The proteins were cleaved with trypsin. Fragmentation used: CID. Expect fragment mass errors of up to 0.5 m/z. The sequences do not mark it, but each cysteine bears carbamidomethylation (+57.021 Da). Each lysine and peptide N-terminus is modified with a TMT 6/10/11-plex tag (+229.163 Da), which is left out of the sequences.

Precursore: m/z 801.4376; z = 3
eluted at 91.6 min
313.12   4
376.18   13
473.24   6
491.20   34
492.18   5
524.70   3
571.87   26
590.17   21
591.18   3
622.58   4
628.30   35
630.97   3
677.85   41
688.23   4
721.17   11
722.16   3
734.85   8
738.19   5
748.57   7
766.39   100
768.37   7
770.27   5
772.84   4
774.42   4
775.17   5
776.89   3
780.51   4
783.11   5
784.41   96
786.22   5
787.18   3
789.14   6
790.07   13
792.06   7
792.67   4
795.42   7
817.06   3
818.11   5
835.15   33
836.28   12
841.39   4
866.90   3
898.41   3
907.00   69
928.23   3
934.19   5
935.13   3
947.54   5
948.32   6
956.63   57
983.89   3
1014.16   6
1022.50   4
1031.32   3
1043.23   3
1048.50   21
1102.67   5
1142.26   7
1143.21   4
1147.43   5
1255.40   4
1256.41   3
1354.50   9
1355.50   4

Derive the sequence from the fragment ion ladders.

The precursor sits at m/z 801.4376 with charge 3+, so the neutral mass is 2401.291 Da.

y ions read from the C-terminal end; the starting point is water plus a proton (19.018):
y1 376.18: +357.16 = K(+229.16)
y2 491.20: +115.02 = D
y3 590.17: +98.97 = V
y4 721.17: +131.00 = M
y5 835.15: +113.98 = N
y6 934.19: +99.04 = V
y7 1048.50: +114.31 = N
y8 1147.43: +98.93 = V
MH+ - last y ion: 1254.87 = residues left unassigned

Beginning at a proton (1.007), read the b ions from the N-terminus:
b 928.23: +927.22 = residues left unassigned
b 1043.23: +115.00 = D
b 1142.26: +99.03 = V
b 1255.40: +113.14 = L/I
b 1354.50: +99.10 = V

Together the steps give <gap 927.22>DVLVNVNMVDK, with each open stretch written as its mass. Leu and Ile weigh the same, so both are written L.

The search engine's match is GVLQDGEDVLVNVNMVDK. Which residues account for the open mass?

- (tmt)-GVLQDGE: calculated 927.486, observed 927.22
Calculated mass 2401.293 Da; observed 2401.291 Da.

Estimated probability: 99%
Fragment annotation: 784.41 = b13 2+ | 907.00 = b15 2+ | 956.63 = b16 2+ | 677.85 = b11 2+ | 628.30 = b10 2+ | 491.20 = y2 | 835.15 = y5 | 571.87 = b9 2+ | 590.17 = y3 | 1048.50 = y7 | 376.18 = y1 | 836.28 = y5 M+1 | 721.17 = y4 | 1354.50 = b11 | 734.85 = b12 2+ | 1142.26 = b9 | 492.18 = y2 M+1 | 1147.43 = y8 | 934.19 = y6 | 841.39 = b14 2+ | 1355.50 = b11 M+1 | 1255.40 = b10 | 1143.21 = b9 M+1 | 1043.23 = b8 | 1256.41 = b10 M+1 | 935.13 = y6 M+1 | 928.23 = b7 | 591.18 = y3 M+1 | 722.16 = y4 M+1 | 1031.32 = y7-NH3